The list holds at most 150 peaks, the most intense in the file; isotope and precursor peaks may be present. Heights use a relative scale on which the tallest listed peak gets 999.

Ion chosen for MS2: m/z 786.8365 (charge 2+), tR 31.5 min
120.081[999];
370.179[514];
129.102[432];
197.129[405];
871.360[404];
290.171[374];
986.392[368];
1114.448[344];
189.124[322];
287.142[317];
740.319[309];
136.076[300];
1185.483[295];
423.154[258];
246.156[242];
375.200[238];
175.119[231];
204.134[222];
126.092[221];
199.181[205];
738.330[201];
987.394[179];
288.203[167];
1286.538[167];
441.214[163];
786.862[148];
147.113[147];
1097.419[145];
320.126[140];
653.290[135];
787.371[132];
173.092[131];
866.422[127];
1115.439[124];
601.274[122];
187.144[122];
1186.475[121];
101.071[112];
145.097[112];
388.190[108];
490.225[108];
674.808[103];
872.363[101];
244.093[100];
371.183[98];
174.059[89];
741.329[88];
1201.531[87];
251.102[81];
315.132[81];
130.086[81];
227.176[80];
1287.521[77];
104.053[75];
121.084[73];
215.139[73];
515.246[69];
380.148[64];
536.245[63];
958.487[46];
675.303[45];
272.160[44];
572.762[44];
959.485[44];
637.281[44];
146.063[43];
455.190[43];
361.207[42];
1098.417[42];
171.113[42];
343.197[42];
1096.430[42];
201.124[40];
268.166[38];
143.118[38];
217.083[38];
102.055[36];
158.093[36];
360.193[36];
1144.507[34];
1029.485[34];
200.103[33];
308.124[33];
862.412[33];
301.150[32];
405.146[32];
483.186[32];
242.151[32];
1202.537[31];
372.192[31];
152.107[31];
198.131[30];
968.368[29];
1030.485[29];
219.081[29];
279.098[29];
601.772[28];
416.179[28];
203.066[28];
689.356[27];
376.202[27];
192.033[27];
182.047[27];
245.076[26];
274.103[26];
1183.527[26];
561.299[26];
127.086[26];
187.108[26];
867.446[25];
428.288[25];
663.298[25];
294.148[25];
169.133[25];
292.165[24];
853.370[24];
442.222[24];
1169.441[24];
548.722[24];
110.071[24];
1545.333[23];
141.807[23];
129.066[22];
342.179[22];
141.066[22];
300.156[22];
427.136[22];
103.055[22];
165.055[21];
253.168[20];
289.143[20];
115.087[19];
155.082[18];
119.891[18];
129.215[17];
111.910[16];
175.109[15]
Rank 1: [Acetyl]-MLTAQDMSYDEAR - confident, 99%
Mods: acetylation on the N-terminus | Elemental formula: C64H101N17O25S2 | Precursor error: -0.7 ppm | Bonds covered: 12 of 12 | Species: Homo sapiens | Neutral mass: 1571.658 Da | Order not shown by the fragments: none
Fragment matches: 370.179 [b3-18]; 871.360 [y7]; 986.392 [y8]; 1114.448 [y9]; 287.142 [b2]; 740.319 [y6]; 136.076 [imm(Y)]; 1185.483 [y10]; 246.156 [y2]; 375.200 [y3]; 175.119 [y1]; 987.394 [y8+i]; 1286.538 [y11]; 441.214 [b4-18]; 1097.419 [y9-17]; 653.290 [y5]; 101.071 [imm(Q)]; 388.190 [b3]; 490.225 [y4]; 872.363 [y7+i]; 371.183 [b3-18+i]; 174.059 [b1]; 741.329 [y6+i]; 315.132 [internal AQD]; 104.053 [imm(M)]; 146.063 [a1]; 1098.417 [y9-17+i]; 1096.430 [y9-18]; 102.055 [imm(E)]; 158.093 [y1-17]; 360.193 [a3]; 301.150 [internal TAQ]; 968.368 [y8-18]; 416.179 [internal TAQD]; 376.202 [y3+i]; 548.722 [y9-18(2+)]

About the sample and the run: Sampled organism(s): Homo sapiens. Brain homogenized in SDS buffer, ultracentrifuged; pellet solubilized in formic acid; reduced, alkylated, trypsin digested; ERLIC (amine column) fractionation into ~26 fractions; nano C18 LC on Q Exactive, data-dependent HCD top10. The proteins were cleaved with trypsin. Tandem mass spectra were obtained by HCD.